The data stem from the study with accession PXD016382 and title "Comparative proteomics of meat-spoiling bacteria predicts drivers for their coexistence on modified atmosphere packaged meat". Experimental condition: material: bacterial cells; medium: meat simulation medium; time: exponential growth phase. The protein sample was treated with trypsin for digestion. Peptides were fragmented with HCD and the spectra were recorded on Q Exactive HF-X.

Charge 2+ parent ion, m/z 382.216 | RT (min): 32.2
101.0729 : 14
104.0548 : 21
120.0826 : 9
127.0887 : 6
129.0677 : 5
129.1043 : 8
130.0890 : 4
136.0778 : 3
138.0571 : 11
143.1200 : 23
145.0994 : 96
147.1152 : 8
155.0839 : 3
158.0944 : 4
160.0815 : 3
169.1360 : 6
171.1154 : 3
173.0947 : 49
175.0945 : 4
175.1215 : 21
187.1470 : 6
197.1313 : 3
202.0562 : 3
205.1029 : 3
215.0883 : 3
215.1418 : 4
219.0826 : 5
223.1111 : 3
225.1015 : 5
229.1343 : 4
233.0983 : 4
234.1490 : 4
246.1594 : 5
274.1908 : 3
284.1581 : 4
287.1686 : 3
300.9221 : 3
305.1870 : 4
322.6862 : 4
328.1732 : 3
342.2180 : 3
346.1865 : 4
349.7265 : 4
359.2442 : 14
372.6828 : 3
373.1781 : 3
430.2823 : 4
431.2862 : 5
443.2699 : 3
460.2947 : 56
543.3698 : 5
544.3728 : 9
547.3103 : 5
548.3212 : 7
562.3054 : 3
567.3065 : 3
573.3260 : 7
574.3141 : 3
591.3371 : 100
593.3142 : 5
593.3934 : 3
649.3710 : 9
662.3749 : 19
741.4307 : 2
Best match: TAMTLAR
Chance of being right: 0.99
Mods: none
Chemical formula: C31H58N10O10S
Monoisotopic mass: 762.4058 Da
Explained intensity: 68%
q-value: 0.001
Precursor neutral mass: 762.417 Da
Residues the ladder does not order: none
Assignments:
m/z 104.0548: immonium M
m/z 145.0994: a2
m/z 155.0839: b2-H2O
m/z 158.0944: y1-NH3
m/z 173.0947: b2
m/z 175.1215: y1
m/z 187.1470: internal TL-CO
m/z 197.1313: internal TL-H2O
m/z 205.1029: internal MT-CO
m/z 215.0883: internal MT-H2O
m/z 215.1418: internal TL
m/z 229.1343: y2-NH3
m/z 233.0983: internal MT
m/z 246.1594: y2
m/z 287.1686: y5-H2O++
m/z 322.6862: y6-H2O++
m/z 328.1732: internal MTL-H2O
m/z 342.2180: y3-NH3
m/z 346.1865: internal MTL
m/z 359.2442: y3
m/z 443.2699: y4-NH3
m/z 460.2947: y4
m/z 573.3260: y5-H2O
m/z 574.3141: y5-NH3
m/z 591.3371: y5
m/z 662.3749: y6